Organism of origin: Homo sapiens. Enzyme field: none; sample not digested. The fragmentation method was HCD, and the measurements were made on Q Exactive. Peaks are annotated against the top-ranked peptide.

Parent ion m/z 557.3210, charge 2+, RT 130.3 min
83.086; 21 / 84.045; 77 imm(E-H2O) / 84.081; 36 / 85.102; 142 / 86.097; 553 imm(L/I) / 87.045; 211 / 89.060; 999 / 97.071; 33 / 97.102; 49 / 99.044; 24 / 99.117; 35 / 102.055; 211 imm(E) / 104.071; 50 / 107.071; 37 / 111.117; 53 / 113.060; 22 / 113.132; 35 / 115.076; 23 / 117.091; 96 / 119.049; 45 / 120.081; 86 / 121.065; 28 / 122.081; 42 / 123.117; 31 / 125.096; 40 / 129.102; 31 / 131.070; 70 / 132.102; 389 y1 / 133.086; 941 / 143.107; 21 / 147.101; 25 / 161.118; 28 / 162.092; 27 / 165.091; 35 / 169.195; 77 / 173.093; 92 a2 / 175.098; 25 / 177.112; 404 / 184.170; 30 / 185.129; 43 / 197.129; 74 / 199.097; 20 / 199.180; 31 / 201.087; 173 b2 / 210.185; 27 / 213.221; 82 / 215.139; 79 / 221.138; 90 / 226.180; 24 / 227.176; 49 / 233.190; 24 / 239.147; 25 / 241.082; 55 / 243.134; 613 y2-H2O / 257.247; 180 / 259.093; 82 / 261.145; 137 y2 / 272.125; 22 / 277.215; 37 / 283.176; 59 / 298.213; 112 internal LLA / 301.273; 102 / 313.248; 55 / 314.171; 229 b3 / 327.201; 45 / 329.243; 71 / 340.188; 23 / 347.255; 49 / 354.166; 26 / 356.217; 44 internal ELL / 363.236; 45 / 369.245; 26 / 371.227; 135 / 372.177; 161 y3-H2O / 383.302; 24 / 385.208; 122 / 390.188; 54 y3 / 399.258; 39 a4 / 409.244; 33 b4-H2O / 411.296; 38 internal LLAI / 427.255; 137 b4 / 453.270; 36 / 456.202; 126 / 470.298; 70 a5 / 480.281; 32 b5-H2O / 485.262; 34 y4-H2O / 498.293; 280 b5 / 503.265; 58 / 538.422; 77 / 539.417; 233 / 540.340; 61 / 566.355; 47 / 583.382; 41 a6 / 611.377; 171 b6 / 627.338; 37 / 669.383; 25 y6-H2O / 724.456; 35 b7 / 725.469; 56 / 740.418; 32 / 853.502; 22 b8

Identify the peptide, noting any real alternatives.
AELLAIIEEL [0.90]

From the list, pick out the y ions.
y1, y2 and y3.